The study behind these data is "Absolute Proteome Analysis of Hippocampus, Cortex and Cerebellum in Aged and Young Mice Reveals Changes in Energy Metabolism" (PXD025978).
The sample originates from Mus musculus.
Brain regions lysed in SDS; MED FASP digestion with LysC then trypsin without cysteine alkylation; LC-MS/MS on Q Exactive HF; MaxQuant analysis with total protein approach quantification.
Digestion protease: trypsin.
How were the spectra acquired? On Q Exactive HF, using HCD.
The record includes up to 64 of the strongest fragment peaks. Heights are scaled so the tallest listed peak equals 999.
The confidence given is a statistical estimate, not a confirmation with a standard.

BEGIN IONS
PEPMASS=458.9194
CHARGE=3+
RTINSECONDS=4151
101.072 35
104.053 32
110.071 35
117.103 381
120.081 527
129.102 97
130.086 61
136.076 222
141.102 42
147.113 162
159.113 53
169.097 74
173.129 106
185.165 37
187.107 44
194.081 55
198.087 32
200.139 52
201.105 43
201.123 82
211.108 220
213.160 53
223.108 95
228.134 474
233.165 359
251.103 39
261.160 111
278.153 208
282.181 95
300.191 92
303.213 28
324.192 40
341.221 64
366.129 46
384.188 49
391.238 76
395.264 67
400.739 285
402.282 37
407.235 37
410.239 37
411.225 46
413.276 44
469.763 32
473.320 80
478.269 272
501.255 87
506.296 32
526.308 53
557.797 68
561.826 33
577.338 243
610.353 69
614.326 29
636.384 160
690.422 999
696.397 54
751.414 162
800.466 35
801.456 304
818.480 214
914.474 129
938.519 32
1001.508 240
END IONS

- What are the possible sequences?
  LFLSYDYAVRK (confidence 0.99)

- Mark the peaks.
  imm F = 120.081; y1-H2O = 129.102; y1-NH3 = 130.086; imm Y = 136.076; y1 = 147.113; a2 = 233.165; b2 = 261.160; y2 = 303.213; internal SYD = 366.129; y3 = 402.282; y4 = 473.320; y8²⁺ = 501.255; y9²⁺ = 557.797; y5 = 636.384; y6 = 751.414; y7 = 914.474; y8 = 1001.508